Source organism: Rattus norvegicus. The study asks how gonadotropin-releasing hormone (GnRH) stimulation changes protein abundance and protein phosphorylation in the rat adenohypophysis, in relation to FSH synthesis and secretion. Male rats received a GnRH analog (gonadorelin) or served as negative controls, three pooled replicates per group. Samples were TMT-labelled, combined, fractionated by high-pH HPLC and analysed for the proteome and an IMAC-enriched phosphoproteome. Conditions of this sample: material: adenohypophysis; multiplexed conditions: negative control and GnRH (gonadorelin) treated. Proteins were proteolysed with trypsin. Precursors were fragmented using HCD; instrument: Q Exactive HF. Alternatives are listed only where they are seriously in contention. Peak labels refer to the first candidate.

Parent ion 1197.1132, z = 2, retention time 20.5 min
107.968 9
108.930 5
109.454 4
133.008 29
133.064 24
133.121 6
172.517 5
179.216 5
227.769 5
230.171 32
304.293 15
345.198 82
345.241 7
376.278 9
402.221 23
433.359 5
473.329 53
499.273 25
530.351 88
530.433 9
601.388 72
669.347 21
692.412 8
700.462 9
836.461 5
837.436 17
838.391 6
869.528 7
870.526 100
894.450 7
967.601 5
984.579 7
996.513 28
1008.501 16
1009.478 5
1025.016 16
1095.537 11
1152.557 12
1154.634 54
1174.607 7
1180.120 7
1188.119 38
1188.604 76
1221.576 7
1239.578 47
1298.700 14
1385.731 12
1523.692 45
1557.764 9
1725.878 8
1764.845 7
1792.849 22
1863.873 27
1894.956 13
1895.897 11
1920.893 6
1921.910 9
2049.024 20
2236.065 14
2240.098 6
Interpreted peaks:
376.278 y1
473.329 y2
530.351 y3
601.388 y4
700.462 y5
870.526 y7
984.579 y8
1154.634 y10
1298.700 y12
1385.731 y13
1894.956 y19
996.513 y20^2+
2049.024 y21
1025.016 y21^2+
345.198 b1
402.221 b2
499.273 b3
669.347 b5
837.436 b7
894.450 b8
1008.501 b9
1095.537 b10
1152.557 b11
1239.578 b12
1523.692 b15
1792.849 b18
1863.873 b19
1920.893 b20
1221.576 b12-H2O
1764.845 a18
1188.119 prec-H2O^2+
1188.604 prec-NH3^2+
230.171 intact tag
1921.910 b20 13C
Peptide: (tmt)-DGPP(ox)GPAGNSGSP(ox)GNP(ox)GVAGPK(tmt)
Posterior probability: 75%
Competing matches: none